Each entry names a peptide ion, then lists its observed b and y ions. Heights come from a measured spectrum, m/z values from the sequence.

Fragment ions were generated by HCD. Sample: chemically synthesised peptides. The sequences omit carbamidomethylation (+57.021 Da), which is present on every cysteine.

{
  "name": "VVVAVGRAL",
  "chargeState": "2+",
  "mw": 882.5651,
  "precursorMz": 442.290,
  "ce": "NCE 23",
  "m_z": [199.144, 258.169, 298.213, 343.221, 369.250, 392.756, 416.262, 468.318, 515.330, 586.367, 685.436, 784.504],
  "rel": [569, 10, 140, 150, 130, 10, 250, 30, 350, 559, 999, 40],
  "label": ["b(2)", "y(5)++", "b(3)", "y(7)++", "b(4)", "y(8)++", "y(4)", "b(5)", "y(5)", "y(6)", "y(7)", "y(8)"]
}

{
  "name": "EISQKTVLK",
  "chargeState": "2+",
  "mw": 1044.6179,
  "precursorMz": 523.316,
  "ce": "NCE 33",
  "m_z": [147.113, 243.134, 260.197, 330.166, 344.187, 358.737, 359.265, 402.253, 450.263, 458.225, 458.795, 460.313, 586.320, 588.408, 687.367, 716.466, 786.436, 803.499, 899.520, 916.583],
  "rel": [999, 180, 320, 40, 80, 140, 160, 549, 310, 80, 140, 749, 40, 290, 60, 490, 180, 999, 60, 20],
  "label": ["y(1)", "b(2)", "y(2)", "b(3)", "b(6)++", "y(6)++", "y(3)", "y(7)++", "b(8)++", "b(4)", "y(8)++", "y(4)", "b(5)", "y(5)", "b(6)", "y(6)", "b(7)", "y(7)", "b(8)", "y(8)"]
}

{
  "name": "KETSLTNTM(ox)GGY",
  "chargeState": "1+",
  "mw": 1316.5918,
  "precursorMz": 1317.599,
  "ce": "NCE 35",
  "m_z": [182.081, 239.103, 258.145, 296.124, 359.193, 443.159, 446.225, 544.207, 559.309, 658.250, 660.356, 759.298, 774.399, 872.382, 875.447, 959.414, 1022.482, 1060.462, 1079.504, 1136.525],
  "rel": [40, 60, 360, 50, 460, 370, 190, 340, 929, 150, 999, 250, 819, 50, 609, 40, 190, 60, 100, 80],
  "label": ["y(1)", "y(2)", "b(2)", "y(3)", "b(3)", "y(4)", "b(4)", "y(5)", "b(5)", "y(6)", "b(6)", "y(7)", "b(7)", "y(8)", "b(8)", "y(9)", "b(9)", "y(10)", "b(10)", "b(11)"]
}

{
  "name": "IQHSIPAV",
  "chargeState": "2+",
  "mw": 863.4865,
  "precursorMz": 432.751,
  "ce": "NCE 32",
  "m_z": [118.086, 189.123, 242.150, 286.176, 290.166, 338.692, 379.209, 466.241, 579.325, 676.378, 747.415],
  "rel": [999, 270, 141, 905, 94, 94, 552, 799, 823, 47, 188],
  "label": ["y(1)", "y(2)", "b(2)", "y(3)", "b(5)++", "b(6)++", "b(3)", "b(4)", "b(5)", "b(6)", "b(7)"]
}

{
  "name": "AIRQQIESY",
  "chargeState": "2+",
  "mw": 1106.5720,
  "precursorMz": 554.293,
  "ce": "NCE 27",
  "m_z": [182.081, 185.128, 269.113, 299.177, 341.230, 355.719, 398.156, 420.240, 463.756, 469.288, 597.347, 710.431, 839.473, 923.458, 926.505],
  "rel": [519, 30, 699, 90, 60, 60, 50, 80, 60, 40, 360, 529, 999, 100, 280],
  "label": ["y(1)", "b(2)", "y(2)", "b(5)++", "b(3)", "b(6)++", "y(3)", "b(7)++", "b(8)++", "b(4)", "b(5)", "b(6)", "b(7)", "y(7)", "b(8)"]
}

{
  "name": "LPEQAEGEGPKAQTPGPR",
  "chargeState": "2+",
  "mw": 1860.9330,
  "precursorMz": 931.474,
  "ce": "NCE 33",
  "m_z": [175.119, 211.144, 272.172, 329.193, 340.187, 426.246, 468.245, 476.272, 504.783, 527.294, 539.282, 597.815, 655.352, 662.336, 668.325, 697.855, 725.346, 726.389, 761.884, 826.405, 854.389, 874.932, 911.411, 951.537, 1008.559, 1137.601, 1194.623, 1207.595, 1323.665, 1335.654, 1394.702, 1436.702, 1522.761, 1651.803],
  "rel": [36, 200, 36, 36, 182, 509, 236, 54, 54, 200, 145, 145, 236, 73, 127, 182, 36, 345, 272, 236, 145, 999, 54, 381, 999, 200, 781, 54, 509, 54, 509, 36, 91, 182],
  "label": ["y(1)", "b(2)", "y(2)", "y(3)", "b(3)", "y(4)", "b(4)", "y(9)++", "y(10)++", "y(5)", "b(5)", "y(12)++", "y(6)", "y(13)++", "b(6)", "y(14)++", "b(7)", "y(7)", "y(15)++", "y(16)++", "b(8)", "y(17)++", "b(9)", "y(9)", "y(10)", "y(11)", "y(12)", "b(12)", "y(13)", "b(13)", "y(14)", "b(14)", "y(15)", "y(16)"]
}

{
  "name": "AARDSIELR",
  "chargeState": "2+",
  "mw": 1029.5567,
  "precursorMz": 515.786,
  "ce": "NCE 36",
  "m_z": [143.081, 175.119, 288.203, 299.183, 414.210, 417.246, 444.749, 501.242, 530.330, 614.326, 617.362, 732.389, 743.368, 856.452],
  "rel": [120, 579, 999, 90, 110, 80, 60, 120, 70, 190, 300, 360, 979, 140],
  "label": ["b(2)", "y(1)", "y(2)", "b(3)", "b(4)", "y(3)", "y(7)++", "b(5)", "y(4)", "b(6)", "y(5)", "y(6)", "b(7)", "b(8)"]
}

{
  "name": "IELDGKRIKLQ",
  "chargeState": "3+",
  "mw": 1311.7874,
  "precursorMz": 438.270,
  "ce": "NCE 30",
  "m_z": [147.076, 243.134, 260.160, 388.255, 421.782, 479.296, 501.340, 527.324, 535.838, 600.359, 657.441, 842.557, 957.584, 1053.641],
  "rel": [200, 220, 100, 20, 350, 210, 10, 180, 959, 999, 20, 40, 50, 20],
  "label": ["y(1)", "b(2)", "y(2)", "y(3)", "y(7)++", "y(8)++", "y(4)", "b(9)++", "y(9)++", "y(10)++", "y(5)", "y(7)", "y(8)", "b(9)"]
}